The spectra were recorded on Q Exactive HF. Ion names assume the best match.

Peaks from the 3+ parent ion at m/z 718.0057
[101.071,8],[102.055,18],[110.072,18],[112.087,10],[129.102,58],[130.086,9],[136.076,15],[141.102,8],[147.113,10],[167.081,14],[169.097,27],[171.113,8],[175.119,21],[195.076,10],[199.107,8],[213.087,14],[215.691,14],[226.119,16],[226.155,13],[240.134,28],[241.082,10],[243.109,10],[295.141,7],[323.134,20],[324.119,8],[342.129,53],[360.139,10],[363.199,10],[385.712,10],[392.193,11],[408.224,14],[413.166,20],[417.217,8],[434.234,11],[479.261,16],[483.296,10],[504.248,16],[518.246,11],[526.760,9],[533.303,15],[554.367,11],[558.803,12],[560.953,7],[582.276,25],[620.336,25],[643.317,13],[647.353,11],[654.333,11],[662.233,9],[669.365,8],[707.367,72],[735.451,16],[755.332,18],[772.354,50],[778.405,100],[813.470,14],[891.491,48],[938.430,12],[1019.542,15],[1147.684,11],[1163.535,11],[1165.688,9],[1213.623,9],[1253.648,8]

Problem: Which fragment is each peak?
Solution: 175.119 -> y(1) +R, 363.199 -> y(3) +ST, 434.234 -> y(4) +A, 533.303 -> y(5) +V, 620.336 -> y(6) +S, 707.367 -> y(7) +S, 778.405 -> y(8) +A, 891.491 -> y(9) +L, 1019.542 -> y(10) +Q, 558.803 -> y(11)^2+ +P, 643.317 -> b(6), 772.354 -> b(7) +E, 938.430 -> b(9)-98, 518.246 -> b(10)-98^2+, 1163.535 -> b(11)-98, 582.276 -> b(11)-98^2+, 171.113 -> int VA, 226.119 -> int PQ, 101.071 -> Imm-Q, 102.055 -> Imm-E, 112.087 -> Imm-R-17

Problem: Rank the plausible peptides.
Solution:
1. KANNSQEPS[Phospho]PQLASSVASTR (confident)

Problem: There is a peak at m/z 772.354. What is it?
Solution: The peak at m/z 772.354 is the ion b(7), which here means the first 7 residues (KANNSQE), charge 1+.